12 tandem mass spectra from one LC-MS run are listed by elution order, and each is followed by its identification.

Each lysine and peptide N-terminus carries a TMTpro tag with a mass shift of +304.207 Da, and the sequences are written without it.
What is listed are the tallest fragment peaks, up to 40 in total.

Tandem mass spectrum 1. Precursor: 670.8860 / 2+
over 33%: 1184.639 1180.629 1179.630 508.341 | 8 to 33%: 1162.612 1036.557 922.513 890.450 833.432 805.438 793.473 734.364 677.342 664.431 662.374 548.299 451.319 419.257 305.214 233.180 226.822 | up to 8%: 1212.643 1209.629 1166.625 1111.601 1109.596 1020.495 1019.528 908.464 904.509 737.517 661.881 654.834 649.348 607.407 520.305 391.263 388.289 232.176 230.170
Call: NEEGVGK, 99%
Annotation: 305.214 is intact tag, 391.263 is a1, 419.257 is b1, 451.319 is y1, 508.341 is y2, 520.305 is a2, 548.299 is b2, 607.407 is y3, 649.348 is a3, 661.881 is precursor-H2O++, 662.374 is precursor-NH3++, 664.431 is y4, 677.342 is b3, 734.364 is b4, 793.473 is y5, 805.438 is a5, 833.432 is b5, 890.450 is b6, 904.509 is y6-H2O, 922.513 is y6

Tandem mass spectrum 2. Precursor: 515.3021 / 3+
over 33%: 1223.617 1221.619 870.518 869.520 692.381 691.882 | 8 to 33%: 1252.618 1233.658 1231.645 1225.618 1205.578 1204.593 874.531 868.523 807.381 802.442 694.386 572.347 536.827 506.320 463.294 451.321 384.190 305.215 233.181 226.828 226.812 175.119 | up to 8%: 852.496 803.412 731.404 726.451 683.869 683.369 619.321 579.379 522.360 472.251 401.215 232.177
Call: KGMFAPER, 99%
Annotation: 175.119 is y1, 305.215 is intact tag, 384.190 is y3-NH3, 401.215 is y3, 463.294 is b3++, 472.251 is y4, 536.827 is b4++, 572.347 is b5++, 619.321 is y5, 807.381 is y7

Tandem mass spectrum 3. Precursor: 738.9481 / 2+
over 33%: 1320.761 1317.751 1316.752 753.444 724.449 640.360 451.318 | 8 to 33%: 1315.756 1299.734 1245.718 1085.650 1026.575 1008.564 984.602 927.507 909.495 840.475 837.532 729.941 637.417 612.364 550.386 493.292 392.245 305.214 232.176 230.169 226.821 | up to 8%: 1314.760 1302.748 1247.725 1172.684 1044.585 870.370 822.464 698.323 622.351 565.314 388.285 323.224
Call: STFISSVK, 99%
Annotation: 305.214 is intact tag, 392.245 is b1, 451.318 is y1, 493.292 is b2, 550.386 is y2, 612.364 is a3, 622.351 is b3-H2O, 637.417 is y3, 640.360 is b3, 724.449 is y4, 729.941 is precursor-H2O++, 753.444 is b4, 822.464 is b5-H2O, 837.532 is y5, 840.475 is b5, 909.495 is b6-H2O, 927.507 is b6, 984.602 is y6, 1008.564 is b7-H2O, 1026.575 is b7, 1085.650 is y7

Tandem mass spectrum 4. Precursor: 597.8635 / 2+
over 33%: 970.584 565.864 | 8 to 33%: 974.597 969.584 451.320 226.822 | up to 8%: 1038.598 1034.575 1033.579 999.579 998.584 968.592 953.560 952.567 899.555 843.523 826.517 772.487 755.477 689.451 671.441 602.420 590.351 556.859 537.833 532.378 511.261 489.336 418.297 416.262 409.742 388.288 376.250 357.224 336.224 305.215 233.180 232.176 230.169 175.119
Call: ALLSM(+15.99)AIR, 90%
Annotation: 175.119 is y1, 305.215 is intact tag, 376.250 is b1, 489.336 is b2, 565.864 is precursor-CH4SO++, 602.420 is b3, 671.441 is b4-H2O, 689.451 is b4, 755.477 is y7-CH4SO, 772.487 is b5-CH4SO, 843.523 is b6-CH4SO

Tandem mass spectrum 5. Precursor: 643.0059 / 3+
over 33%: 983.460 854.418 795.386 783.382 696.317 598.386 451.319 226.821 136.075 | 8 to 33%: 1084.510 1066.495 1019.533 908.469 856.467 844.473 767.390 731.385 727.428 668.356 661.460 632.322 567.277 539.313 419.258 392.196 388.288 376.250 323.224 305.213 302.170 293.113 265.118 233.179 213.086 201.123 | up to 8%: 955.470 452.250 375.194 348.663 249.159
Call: M(+15.99)DEVIYEEFK, 99%
Annotation: 136.075 is immonium Y, 305.213 is intact tag, 451.319 is y1, 452.250 is b1, 567.277 is b2, 598.386 is y2, 632.322 is b3-CH4SO, 696.317 is b3, 727.428 is y3, 731.385 is b4-CH4SO, 767.390 is a4, 795.386 is b4, 844.473 is b5-CH4SO, 856.467 is y4, 908.469 is b5, 1019.533 is y5

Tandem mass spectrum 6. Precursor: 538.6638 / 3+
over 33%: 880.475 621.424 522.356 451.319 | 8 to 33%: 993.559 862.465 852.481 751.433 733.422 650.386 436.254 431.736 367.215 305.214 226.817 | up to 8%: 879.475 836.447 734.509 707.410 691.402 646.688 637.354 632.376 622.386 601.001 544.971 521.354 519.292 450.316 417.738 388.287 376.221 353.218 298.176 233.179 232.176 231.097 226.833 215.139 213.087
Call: MTLTEIVAK, 99%
Annotation: 213.087 is int(TE-H2O), 215.139 is int(TL), 231.097 is int(TE), 305.214 is intact tag, 436.254 is b1, 451.319 is y1, 519.292 is b2-H2O, 522.356 is y2, 621.424 is y3, 622.386 is a3, 632.376 is b3-H2O, 650.386 is b3, 733.422 is b4-H2O, 734.509 is y4, 751.433 is b4, 852.481 is a5, 862.465 is b5-H2O, 880.475 is b5, 993.559 is b6

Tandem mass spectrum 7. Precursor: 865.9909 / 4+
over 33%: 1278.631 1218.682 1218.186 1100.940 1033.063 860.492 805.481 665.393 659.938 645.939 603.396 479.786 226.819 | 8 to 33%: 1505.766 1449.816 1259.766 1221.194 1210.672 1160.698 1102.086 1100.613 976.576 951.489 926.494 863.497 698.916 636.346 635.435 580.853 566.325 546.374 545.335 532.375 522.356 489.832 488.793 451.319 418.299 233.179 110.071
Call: GFGVPTLIAVHPENDPKGEGMAIAK, 90%
Annotation: 110.071 is immonium H, 451.319 is y1, 522.356 is y2, 566.325 is b3, 635.435 is y3, 665.393 is b4, 698.916 is b11++, 805.481 is y10++, 863.497 is b6, 926.494 is b15++, 976.576 is b7, 1033.063 is y14++, 1160.698 is b9, 1210.672 is b18-H2O++, 1259.766 is b10
Apparently also in the isolation window: IKQINLPTEVSEAIYNR/3 at m/z 866.17, with 636.346 is y5, 951.489 is y8, 1278.631 is y11, 1505.766 is y13

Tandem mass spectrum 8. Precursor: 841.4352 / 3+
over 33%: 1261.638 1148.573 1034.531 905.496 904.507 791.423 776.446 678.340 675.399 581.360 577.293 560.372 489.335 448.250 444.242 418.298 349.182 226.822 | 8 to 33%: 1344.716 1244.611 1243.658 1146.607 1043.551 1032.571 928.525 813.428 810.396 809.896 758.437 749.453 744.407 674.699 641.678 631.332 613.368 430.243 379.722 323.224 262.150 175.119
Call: LAADTEENIDNQLLTEVSSR, 99%
Annotation: 175.119 is y1, 262.150 is y2, 349.182 is y3, 418.298 is b1, 430.243 is y4-H2O, 444.242 is y8-NH3++, 448.250 is y4, 489.335 is b2, 560.372 is b3, 577.293 is y5, 675.399 is b4, 678.340 is y6, 758.437 is b5-H2O, 776.446 is b5, 791.423 is y7, 904.507 is y8, 905.496 is b6, 1032.571 is y9, 1034.531 is b7, 1146.607 is y10, 1148.573 is b8, 1243.658 is b9-H2O, 1261.638 is precursor++

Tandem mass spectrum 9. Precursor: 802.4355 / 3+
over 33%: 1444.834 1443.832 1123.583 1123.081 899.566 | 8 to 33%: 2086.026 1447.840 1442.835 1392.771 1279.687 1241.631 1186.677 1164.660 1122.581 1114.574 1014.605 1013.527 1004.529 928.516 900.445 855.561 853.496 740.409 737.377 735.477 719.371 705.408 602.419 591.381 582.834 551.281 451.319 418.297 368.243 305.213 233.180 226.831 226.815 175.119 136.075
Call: MDVSYLLDSLNDKQR, 99%
Annotation: 136.075 is immonium Y, 175.119 is y1, 305.213 is intact tag, 368.243 is y3++, 551.281 is b2, 582.834 is y7++, 719.371 is b4-H2O, 735.477 is y3, 737.377 is b4, 900.445 is b5, 1013.527 is b6, 1164.660 is y7, 1241.631 is b8, 1279.687 is y8, 1392.771 is y9

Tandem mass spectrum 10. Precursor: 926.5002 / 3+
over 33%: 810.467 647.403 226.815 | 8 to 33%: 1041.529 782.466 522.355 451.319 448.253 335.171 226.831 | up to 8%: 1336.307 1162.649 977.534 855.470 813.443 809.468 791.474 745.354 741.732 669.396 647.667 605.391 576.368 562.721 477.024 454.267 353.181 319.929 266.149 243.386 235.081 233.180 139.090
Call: TAVAYPPASLVNTFGEWM(+15.99)AK, 90%
Annotation: 266.149 is int(PPA), 353.181 is int(PPAS), 451.319 is y1, 522.355 is y2, 576.368 is b3, 605.391 is y3-CH4SO, 647.403 is b4, 669.396 is y3, 791.474 is y4-CH4SO, 810.467 is b5, 855.470 is y4, 977.534 is y6-CH4SO, 1041.529 is y6, 1162.649 is b9

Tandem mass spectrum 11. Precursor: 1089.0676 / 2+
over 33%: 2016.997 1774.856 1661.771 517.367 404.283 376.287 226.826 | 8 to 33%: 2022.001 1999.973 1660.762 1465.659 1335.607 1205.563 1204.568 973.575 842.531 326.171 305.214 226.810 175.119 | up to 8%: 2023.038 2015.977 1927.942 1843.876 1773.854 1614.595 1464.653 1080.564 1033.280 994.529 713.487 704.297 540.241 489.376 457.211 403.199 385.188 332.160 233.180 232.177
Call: VLPVEMPFSAVYYSDR, 90%
Annotation: 175.119 is y1, 305.214 is intact tag, 326.171 is int(PVE), 332.160 is int(PFS), 376.287 is a1, 403.199 is int(PFSA), 404.283 is b1, 457.211 is int(PVEM), 489.376 is a2, 517.367 is b2, 540.241 is y4, 713.487 is b4, 842.531 is b5, 973.575 is b6, 1080.564 is precursor-NH3++, 1204.568 is y10, 1205.563 is y10 M+1, 1335.607 is y11, 1464.653 is y12, 1660.762 is y14, 1773.854 is y15

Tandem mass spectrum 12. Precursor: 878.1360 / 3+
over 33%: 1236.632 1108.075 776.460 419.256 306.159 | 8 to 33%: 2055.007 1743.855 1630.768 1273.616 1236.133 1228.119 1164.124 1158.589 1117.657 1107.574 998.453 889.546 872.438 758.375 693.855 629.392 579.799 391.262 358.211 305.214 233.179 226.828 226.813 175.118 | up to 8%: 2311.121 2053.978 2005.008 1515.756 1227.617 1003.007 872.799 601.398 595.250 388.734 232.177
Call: NPLFLLDEIDKMSSDMR, 99%
Annotation: 175.118 is y1, 305.214 is intact tag, 306.159 is y2, 358.211 is int(PLF), 391.262 is a1, 419.256 is b1, 579.799 is y7++, 595.250 is y5, 601.398 is a3, 629.392 is b3, 693.855 is y9++, 758.375 is y10++, 776.460 is b4, 872.438 is y12++, 889.546 is b5, 1107.574 is y16++, 1108.075 is y16++ M+1, 1117.657 is b7, 1158.589 is y7, 1164.124 is b15++, 1273.616 is y8, 1515.756 is y10, 1630.768 is y11, 1743.855 is y12

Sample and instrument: The proteins were cleaved with trypsin. Mass spectrometer used: Orbitrap Fusion Lumos.